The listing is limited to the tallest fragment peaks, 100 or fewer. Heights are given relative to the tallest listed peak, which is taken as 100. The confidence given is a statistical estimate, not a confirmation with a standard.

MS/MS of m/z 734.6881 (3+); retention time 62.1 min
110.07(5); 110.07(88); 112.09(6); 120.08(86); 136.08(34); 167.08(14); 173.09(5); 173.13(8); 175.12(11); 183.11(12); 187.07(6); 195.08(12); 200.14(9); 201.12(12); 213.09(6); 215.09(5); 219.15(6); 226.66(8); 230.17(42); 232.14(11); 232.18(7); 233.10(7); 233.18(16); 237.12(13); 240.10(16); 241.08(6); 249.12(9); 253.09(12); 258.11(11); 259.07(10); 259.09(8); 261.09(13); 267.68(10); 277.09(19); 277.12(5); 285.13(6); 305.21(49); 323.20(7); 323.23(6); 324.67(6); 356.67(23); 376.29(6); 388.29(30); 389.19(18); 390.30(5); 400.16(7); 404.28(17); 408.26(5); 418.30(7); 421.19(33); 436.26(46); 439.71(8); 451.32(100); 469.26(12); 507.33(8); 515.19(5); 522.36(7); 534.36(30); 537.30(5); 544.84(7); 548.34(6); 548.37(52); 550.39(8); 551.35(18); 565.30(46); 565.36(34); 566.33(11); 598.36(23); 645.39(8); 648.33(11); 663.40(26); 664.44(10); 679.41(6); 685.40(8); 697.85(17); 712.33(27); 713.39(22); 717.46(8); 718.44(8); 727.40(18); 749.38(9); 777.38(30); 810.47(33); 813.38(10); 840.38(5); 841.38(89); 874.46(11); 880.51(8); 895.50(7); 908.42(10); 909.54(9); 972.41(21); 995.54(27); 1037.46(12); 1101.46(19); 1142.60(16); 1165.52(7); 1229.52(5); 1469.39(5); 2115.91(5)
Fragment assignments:
451.32  y1+
598.36  y2+
727.40  y3+
874.46  y4+
436.26  b1+
565.30  b2+
712.33  b3+
841.38  b4+
972.41  b5+
1101.46  b6+
1229.52  b7+
534.36  y2-CH4SO+
663.40  y3-CH4SO+
810.47  y4-CH4SO+
909.54  y5-CH4SO+
648.33  b3-CH4SO+
777.38  b4-CH4SO+
908.42  b5-CH4SO+
1037.46  b6-CH4SO+
1165.52  b7-CH4SO+
408.26  a1+
537.30  a2+
813.38  a4+
120.08  imm F
305.21  whole tag
Suggested sequence: (tmtpro)-MEM(ox)EMEQVFEM(ox)K(tmtpro) - 0.99
PTMs: a TMTpro tag on the N-terminus, oxidation on M3, oxidation on M11 and a TMTpro tag on K12
Chemical formula: C81[13C]14H154N16[15N]4O30S4
Calculated monoisotopic mass: 2201.0374 Da
Bonds covered: 11 of 11
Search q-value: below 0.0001
From protein: Septin-7 (SEPTIN7, Q16181)
Precursor neutral mass: 2201.042 Da
Stretches of unproven order: none

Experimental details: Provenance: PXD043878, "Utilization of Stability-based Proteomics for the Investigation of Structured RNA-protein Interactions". The sample under study is from Homo sapiens. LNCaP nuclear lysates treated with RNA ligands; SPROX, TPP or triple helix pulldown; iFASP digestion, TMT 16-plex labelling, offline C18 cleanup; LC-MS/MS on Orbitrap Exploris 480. Experimental condition: strain: LNCaP; material: nuclear lysate. The proteins had been digested by trypsin. Instrument and fragmentation method: Orbitrap Exploris 480, HCD.